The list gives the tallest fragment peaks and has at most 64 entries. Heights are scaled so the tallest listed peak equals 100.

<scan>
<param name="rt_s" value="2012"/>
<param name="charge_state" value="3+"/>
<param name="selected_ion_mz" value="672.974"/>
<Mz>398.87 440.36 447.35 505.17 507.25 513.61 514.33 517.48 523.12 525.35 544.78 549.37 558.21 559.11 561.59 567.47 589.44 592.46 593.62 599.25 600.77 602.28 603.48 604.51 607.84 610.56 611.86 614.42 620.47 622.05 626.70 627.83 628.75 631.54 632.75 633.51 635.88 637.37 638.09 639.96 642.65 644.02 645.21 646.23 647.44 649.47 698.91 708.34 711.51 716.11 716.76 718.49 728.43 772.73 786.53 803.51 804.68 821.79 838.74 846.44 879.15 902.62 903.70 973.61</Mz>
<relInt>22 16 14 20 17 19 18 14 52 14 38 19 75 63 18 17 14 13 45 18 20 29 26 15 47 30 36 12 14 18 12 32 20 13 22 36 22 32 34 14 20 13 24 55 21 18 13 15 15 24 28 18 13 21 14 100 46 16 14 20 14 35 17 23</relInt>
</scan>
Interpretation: HN(+0.98)GHYGETM(+15.99)AVSLQVDGGK (0.85)
Mods: deamidation on N2 and oxidation on M9; Bonds covered: 7 of 18; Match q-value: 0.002; Protein: Polymeric immunoglobulin receptor (PIGR, A0A8V1ACV0); Residues: 457-475; Organism: Gallus gallus
Peak identities: 803.51 [y8], 558.21 [b10++], 523.12 [b9++], 607.84 [b11++], 804.68 [y8 13C], 902.62 [y9], 973.61 [y10], 398.87 [b7++], 903.70 [y9 13C], 821.79 [b15++], 879.15 [b16++], 447.35 [b4]

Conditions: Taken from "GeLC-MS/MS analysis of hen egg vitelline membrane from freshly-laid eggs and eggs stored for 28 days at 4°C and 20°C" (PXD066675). Source organism: Gallus gallus. The study asks how the proteome of the hen egg vitelline membrane changes during 28 days of egg storage at 4 °C and at 20 °C. Membranes from freshly laid eggs and from stored eggs were pooled (six pools of four eggs per condition) and analysed by label-free GeLC-MS/MS in technical triplicate. Recorded for this sample: strain: Lohmann Tradition laying hens; material: egg vitelline membrane; time: 28 days storage; treatment: storage at 4 °C. Digest: trypsin. The instrument used was LTQ Orbitrap Velos. Fragments were measured at unit resolution, so match them within 0.5 m/z.